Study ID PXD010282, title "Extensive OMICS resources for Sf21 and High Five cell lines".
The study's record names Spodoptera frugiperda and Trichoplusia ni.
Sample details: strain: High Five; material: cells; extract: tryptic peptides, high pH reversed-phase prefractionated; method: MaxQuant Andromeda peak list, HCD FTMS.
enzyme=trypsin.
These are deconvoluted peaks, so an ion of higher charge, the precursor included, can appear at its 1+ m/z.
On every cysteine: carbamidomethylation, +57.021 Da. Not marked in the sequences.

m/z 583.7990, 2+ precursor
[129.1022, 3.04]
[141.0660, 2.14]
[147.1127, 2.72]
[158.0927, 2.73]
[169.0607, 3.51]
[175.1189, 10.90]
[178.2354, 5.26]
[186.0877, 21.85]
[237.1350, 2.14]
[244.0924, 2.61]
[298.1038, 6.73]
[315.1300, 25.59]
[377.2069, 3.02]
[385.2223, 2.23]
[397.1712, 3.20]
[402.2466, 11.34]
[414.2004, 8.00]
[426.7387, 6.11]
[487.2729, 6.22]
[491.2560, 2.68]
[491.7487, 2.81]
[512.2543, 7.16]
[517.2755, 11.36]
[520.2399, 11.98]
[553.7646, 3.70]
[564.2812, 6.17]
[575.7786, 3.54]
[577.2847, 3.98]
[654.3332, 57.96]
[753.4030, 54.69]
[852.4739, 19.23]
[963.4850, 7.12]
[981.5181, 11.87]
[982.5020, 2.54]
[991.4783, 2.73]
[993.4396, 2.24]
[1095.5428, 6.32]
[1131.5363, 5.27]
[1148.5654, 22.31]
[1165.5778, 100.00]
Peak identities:
654.3332 → y5
753.4030 → y6
315.1300 → b3
186.0877 → b2
852.4739 → y7
981.5181 → y8
517.2755 → y4
402.2466 → y3
175.1189 → y1
414.2004 → b4
298.1038 → b3-NH3
1095.5428 → y9
426.7387 → y7(2+)
169.0607 → b2-NH3
397.1712 → b4-NH3
377.2069 → y6(2+)
158.0927 → a2
491.2560 → y8(2+)
244.0924 → internal NE
385.2223 → y3-NH3
237.1350 → internal VH
First choice: ANEVVHDNIR 0.99
Mods: none
Theoretical neutral mass: 1165.5840 Da
Bond coverage: 8 of 9
Protein match: Dehydrogenase/reductase SDR family member 4 (LOC113495821, A0A7E5VQH0)
Position in protein: 198-207
Observed mass: 1165.583 Da